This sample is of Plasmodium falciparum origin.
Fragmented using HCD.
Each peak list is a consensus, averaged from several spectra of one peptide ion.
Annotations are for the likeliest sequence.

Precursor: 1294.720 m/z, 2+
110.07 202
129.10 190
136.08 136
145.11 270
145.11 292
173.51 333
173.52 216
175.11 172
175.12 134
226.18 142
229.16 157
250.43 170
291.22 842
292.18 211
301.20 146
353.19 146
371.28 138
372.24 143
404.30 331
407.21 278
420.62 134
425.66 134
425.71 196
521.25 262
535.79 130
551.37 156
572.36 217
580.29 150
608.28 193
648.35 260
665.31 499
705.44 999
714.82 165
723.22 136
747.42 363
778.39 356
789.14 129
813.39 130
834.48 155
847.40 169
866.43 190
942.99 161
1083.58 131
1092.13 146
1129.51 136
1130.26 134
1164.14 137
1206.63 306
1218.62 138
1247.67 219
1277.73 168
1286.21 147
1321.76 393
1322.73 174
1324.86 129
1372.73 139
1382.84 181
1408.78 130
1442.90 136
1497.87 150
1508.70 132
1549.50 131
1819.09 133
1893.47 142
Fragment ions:
291.22,y1
404.30,y2
551.37,y3
705.44,y5
1382.84,y9
1497.87,y10
292.18,b1
407.21,b2
521.25,b3
608.28,b4
665.31,b5
778.39,b6
1206.63,b10
847.40,b7-H2O
580.29,a4
1286.21,parent-NH3++
136.08,Y immonium
145.11,tag ion
Putative peptide: [+144.1021]-FDNSGISLLDIK[+144.1021]YEPGFIK[+144.1021], probability 0.99
Modified residues: an iTRAQ 4-plex tag on the N-terminus, an iTRAQ 4-plex tag on K12 and an iTRAQ 4-plex tag on K19; Elemental formula: C113[13C]9H190N25[15N]3O33; Theoretical neutral mass: 2587.4263 Da; Explained intensity: 42%; Order not fixed by the main ion series: S7-L9, I11-E14, P15-G16